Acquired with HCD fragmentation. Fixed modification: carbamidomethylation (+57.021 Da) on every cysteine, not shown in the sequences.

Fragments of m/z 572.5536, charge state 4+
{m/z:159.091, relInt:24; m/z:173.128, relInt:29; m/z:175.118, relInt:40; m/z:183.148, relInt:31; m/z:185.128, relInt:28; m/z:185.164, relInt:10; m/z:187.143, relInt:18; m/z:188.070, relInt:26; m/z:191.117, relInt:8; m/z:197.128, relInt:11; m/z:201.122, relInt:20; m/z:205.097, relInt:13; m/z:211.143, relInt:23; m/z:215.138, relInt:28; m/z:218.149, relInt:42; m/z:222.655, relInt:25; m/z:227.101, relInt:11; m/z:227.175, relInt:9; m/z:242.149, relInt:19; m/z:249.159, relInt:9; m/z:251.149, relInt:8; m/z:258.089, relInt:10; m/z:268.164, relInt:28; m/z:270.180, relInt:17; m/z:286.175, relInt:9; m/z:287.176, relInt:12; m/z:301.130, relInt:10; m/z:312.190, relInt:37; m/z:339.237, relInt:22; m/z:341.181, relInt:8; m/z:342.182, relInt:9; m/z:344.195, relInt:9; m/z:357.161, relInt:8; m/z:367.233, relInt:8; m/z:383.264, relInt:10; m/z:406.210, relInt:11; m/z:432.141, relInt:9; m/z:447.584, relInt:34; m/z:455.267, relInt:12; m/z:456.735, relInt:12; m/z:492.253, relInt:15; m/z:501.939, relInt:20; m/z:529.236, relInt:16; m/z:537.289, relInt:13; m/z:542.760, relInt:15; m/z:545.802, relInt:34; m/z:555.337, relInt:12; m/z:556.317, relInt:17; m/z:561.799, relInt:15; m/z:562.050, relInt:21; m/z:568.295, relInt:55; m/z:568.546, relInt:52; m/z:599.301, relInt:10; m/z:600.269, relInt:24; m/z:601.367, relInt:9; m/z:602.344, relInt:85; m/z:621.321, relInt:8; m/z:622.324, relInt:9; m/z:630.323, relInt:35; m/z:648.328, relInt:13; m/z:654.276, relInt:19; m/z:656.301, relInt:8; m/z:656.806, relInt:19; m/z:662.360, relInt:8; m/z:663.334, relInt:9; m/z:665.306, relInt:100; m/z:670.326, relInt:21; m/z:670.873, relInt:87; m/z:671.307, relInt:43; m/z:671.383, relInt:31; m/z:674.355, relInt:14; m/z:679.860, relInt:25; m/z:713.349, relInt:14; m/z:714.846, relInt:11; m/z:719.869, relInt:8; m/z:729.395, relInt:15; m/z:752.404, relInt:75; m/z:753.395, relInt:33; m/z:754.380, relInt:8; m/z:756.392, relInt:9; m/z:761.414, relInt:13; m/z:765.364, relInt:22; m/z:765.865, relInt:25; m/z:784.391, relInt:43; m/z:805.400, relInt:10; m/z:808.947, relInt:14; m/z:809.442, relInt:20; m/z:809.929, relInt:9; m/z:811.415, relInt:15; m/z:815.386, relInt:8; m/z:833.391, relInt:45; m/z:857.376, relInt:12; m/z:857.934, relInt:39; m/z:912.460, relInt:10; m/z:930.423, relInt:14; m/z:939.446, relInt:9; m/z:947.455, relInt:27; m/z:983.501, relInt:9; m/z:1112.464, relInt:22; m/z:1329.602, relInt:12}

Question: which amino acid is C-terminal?
R = arginine.

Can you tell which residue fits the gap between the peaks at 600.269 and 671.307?
The step is 71.038; alanine (A) has residue mass 71.037 and matches it.

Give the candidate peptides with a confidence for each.
(carb)-REAEAAIYHLQLFEELRR - confident, 99%

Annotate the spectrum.
175.118 → y1 +R
222.655 → y3(2+) +LR
287.176 → y4(2+) +E
545.802 → y8(2+)
602.344 → y9(2+) +L
670.873 → y10(2+) +H
447.584 → y10(3+)
752.404 → y11(2+) +Y
501.939 → y11(3+)
808.947 → y12(2+) +I
529.236 → b4
600.269 → b5 +A
671.307 → b6 +A
784.391 → b7 +I
947.455 → b8 +Y
542.760 → b9(2+) +H
599.301 → b10(2+) +L
663.334 → b11(2+) +Q
719.869 → b12(2+) +L
857.934 → b14(2+) +FE
555.337 → y4-H2O
556.317 → y4-NH3
537.289 → y8-NH3(2+)
662.360 → y10-NH3(2+)
654.276 → b6-NH3
930.423 → b8-NH3
568.295 → precursor-NH3(4+)
568.546 → precursor-NH3(4+) M+1
809.442 → y12(2+) M+1